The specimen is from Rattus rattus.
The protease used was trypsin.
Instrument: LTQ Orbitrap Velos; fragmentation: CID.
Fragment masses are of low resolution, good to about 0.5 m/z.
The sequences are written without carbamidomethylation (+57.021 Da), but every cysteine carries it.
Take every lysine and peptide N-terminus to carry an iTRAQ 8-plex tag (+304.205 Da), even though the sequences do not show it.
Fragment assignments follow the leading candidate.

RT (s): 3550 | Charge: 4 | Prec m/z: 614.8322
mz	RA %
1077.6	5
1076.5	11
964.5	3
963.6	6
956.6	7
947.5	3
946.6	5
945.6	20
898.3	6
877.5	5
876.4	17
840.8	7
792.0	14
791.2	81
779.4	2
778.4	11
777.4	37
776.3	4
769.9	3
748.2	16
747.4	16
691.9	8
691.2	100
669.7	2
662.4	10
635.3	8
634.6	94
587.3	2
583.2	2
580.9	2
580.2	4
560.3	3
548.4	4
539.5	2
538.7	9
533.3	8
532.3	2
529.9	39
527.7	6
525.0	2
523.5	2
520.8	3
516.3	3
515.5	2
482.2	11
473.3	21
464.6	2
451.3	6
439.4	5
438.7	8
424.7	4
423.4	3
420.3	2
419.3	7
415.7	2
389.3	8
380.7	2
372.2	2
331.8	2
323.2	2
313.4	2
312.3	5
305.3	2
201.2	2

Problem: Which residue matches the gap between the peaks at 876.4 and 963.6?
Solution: Gap 87.2: serine (S), residue mass 87.0.

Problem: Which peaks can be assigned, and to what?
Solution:
312.3 → y2
634.6 → y11++
691.2 → y12++
747.4 → y13++
791.2 → y14++
419.3 → b1
533.3 → b2
662.4 → b3
777.4 → b4
389.3 → b4++
876.4 → b5
963.6 → b6
482.2 → b6++
1076.5 → b7
516.3 → b2-NH3
420.3 → b1 isotope
778.4 → b4 isotope
877.5 → b5 isotope
964.5 → b6 isotope
1077.6 → b7 isotope

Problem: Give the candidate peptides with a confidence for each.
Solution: NNEDVSIIPPLFTVSVDHR (99%)

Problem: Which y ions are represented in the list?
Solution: y2, y11, y12, y13 and y14.

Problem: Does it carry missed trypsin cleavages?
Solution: Missed sites: 0.

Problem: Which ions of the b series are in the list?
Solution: b1, b2, b3, b4, b5, b6 and b7.

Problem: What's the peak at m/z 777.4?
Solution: The ion b4 gives the peak at m/z 777.4; it corresponds to the first 4 residues (NNED), charge 1+.